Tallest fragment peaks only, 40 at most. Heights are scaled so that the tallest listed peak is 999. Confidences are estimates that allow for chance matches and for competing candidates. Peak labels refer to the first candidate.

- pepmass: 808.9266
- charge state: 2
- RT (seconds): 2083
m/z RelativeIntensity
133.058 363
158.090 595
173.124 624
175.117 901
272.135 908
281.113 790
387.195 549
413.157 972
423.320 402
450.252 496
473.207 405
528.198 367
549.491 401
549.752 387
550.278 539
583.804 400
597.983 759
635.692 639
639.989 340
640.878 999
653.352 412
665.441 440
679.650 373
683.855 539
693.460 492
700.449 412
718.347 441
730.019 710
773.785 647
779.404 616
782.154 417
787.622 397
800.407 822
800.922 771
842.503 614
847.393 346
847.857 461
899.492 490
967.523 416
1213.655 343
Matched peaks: y_1 (175.117), y_6 (718.347), y_7 (847.393), b_8 (899.492), b_8^2 (450.252), y_1-NH3 (158.090), y_2-NH3 (272.135), prec-NH3^2 (800.407)
Ranking:
- RLSSINVENVESNR (possible, 60%)
- other (possible, 40%)

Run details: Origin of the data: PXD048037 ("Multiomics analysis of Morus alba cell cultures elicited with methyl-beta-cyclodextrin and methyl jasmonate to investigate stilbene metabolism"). The sample comes from Morus alba. The sample: material: suspension culture cells; extract: total protein, phenol extraction, tryptic digest. Enzyme: trypsin. Fragment spectra were generated by CID and measured on 6550 iFunnel Q-TOF LC/MS.